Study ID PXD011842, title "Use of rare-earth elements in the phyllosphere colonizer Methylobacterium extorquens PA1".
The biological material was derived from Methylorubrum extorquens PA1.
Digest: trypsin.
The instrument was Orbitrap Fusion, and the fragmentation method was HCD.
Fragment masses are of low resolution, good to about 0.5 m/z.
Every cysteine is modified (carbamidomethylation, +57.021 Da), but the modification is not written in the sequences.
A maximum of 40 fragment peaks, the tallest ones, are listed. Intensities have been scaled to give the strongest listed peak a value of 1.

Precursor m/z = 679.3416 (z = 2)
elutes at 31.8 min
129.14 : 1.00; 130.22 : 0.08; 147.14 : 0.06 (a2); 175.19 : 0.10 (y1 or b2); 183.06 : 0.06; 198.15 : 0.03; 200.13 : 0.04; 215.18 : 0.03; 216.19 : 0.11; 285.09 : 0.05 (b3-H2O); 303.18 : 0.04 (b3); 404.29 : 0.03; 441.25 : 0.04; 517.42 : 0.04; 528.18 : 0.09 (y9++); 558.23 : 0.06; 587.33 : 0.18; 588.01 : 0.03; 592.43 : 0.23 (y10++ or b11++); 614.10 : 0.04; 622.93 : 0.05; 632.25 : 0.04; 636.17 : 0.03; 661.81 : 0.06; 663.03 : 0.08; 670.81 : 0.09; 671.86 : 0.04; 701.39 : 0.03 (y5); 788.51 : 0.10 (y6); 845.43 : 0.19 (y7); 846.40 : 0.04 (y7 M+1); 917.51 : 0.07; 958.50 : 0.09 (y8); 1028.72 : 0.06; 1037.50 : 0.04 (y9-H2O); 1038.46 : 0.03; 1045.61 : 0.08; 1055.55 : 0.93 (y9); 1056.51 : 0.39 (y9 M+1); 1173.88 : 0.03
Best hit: SSKPIGSYTFDR
How sure: 99%
Not ruled out: none close
Calculated monoisotopic mass: 1356.6674 Da
Precursor error: +0.9 ppm
Backbone bonds with an ion: 5 of 11
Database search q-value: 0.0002
Taxon: Methylorubrum extorquens
Neutral mass: 1356.669 Da